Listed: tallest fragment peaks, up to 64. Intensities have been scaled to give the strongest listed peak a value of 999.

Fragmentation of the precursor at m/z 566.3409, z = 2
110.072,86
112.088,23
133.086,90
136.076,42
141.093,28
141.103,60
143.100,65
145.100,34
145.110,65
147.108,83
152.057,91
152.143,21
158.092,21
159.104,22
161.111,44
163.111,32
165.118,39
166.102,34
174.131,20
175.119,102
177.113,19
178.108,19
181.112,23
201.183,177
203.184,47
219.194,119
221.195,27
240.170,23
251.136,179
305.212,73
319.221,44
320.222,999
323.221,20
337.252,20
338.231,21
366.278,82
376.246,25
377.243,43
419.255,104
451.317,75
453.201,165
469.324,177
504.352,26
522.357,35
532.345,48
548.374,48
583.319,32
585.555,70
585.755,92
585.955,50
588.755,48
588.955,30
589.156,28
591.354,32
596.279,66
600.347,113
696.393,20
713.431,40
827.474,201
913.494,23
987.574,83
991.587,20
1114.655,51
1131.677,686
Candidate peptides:
1. [iTRAQ8plex]-NIPTNLR, 0.35
2. something unlisted, 0.65
Ions assigned:
110.072,86 <?>
112.088,23 <imm R-NH3>
133.086,90 <?>
136.076,42 <?>
141.093,28 <?>
141.103,60 <?>
143.100,65 <?>
145.100,34 <?>
145.110,65 <?>
147.108,83 <?>
152.057,91 <?>
152.143,21 <?>
158.092,21 <y1-NH3>
159.104,22 <?>
161.111,44 <?>
163.111,32 <?>
165.118,39 <?>
166.102,34 <?>
174.131,20 <?>
175.119,102 <y1>
177.113,19 <?>
178.108,19 <?>
181.112,23 <?>
201.183,177 <?>
203.184,47 <?>
219.194,119 <?>
221.195,27 <?>
240.170,23 <?>
251.136,179 <?>
305.212,73 <whole tag>
319.221,44 <?>
320.222,999 <?>
323.221,20 <?>
337.252,20 <?>
338.231,21 <?>
366.278,82 <?>
376.246,25 <?>
377.243,43 <?>
419.255,104 <b1>
451.317,75 <?>
453.201,165 <?>
469.324,177 <?>
504.352,26 <?>
522.357,35 <?>
532.345,48 <b2>
548.374,48 <?>
583.319,32 <y5-NH3>
585.555,70 <?>
585.755,92 <?>
585.955,50 <?>
588.755,48 <?>
588.955,30 <?>
589.156,28 <?>
591.354,32 <?>
596.279,66 <?>
600.347,113 <y5>
696.393,20 <?>
713.431,40 <y6>
827.474,201 <?>
913.494,23 <?>
987.574,83 <?>
991.587,20 <?>
1114.655,51 <?>
1131.677,686 <prec>

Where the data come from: The sample was obtained from Homo sapiens. Recorded for this sample: material: wound scraping; clinical group: neuropathic diabetic foot ulcer. Enzymatic digestion was performed using trypsin. What were the spectra measured on? Q Exactive. These are deconvoluted peaks, so an ion of higher charge, the precursor included, can appear at its 1+ m/z.